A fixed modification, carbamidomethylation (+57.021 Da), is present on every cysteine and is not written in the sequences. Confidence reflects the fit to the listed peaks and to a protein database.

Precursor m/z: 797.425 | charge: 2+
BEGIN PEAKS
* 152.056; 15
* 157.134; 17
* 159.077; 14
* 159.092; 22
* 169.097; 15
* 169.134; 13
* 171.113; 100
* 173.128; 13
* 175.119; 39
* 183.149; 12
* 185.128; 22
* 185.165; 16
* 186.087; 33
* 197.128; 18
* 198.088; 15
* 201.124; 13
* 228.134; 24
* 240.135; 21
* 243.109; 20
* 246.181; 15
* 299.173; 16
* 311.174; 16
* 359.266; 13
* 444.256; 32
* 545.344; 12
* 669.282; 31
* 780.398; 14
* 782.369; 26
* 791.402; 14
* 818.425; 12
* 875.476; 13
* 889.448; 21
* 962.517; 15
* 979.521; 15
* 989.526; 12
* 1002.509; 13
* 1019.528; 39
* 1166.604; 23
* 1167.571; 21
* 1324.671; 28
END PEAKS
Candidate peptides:
#1 VAVGTFGSGW[Oxidation]AWLVK (confidence 0.70)
#2 something else (confidence 0.30)
Fragment matches:
171.11: b2
1019.53: y9
1324.67: y12
228.13: AVG internal
1166.60: y10
159.09: W immonium
962.52: y8
246.18: y2
875.48: y7
1002.51: y9-NH3
359.27: y3
545.34: y4

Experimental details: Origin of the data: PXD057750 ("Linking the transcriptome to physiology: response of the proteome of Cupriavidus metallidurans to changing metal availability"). Organism: Cupriavidus metallidurans CH34. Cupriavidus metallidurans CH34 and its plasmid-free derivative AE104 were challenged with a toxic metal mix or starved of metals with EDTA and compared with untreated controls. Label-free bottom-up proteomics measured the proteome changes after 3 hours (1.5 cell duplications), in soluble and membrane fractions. Sample details: medium: Tris-buffered mineral salt medium with sodium gluconate. Protease for the digest: trypsin. Instrument: Orbitrap Exploris 480; fragmentation: HCD.